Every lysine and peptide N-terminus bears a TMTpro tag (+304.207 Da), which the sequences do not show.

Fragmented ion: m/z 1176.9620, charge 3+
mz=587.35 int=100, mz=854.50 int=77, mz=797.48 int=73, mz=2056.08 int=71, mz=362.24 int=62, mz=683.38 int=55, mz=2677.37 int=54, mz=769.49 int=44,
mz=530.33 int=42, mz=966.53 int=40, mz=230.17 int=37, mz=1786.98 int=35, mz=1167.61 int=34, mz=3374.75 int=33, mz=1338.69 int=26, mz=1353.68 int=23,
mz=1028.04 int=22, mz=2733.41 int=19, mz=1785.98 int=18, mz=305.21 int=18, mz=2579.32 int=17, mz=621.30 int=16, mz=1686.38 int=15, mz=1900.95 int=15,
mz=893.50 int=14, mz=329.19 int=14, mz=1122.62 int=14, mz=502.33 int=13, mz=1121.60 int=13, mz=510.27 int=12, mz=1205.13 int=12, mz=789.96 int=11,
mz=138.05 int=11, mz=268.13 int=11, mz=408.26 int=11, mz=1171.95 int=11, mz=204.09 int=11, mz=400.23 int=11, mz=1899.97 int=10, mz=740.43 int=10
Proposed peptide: GPAGPIGPP[Oxidation]GPAGQPGDKGEGGSP[Oxidation]GLP[Oxidation]GIAGPR
Reliability: 0.30
Matched peaks: 268.13 is int. GPP[Oxidation], 305.21 is tag ion, 329.19 is y3, 362.24 is b1, 400.23 is y4, 502.33 is a3, 530.33 is b3, 587.35 is b4, 683.38 is y7, 769.49 is a6, 797.48 is b6, 854.50 is b7, 893.50 is y16^2+, 966.53 is y10, 1028.04 is y19^2+, 1167.61 is y13, 1338.69 is b24^2+, 1353.68 is y15, 1785.98 is y16, 1786.98 is y16 iso1, 2733.41 is b25

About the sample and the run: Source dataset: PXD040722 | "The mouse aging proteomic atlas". The sample under study is from Mus musculus. Experimental condition: strain: C57BL/6J; genotype: wild type; mixed in run: ages 6, 15, 24 and 30 months. The enzyme used for digestion was trypsin. Recorded on Orbitrap Fusion Lumos.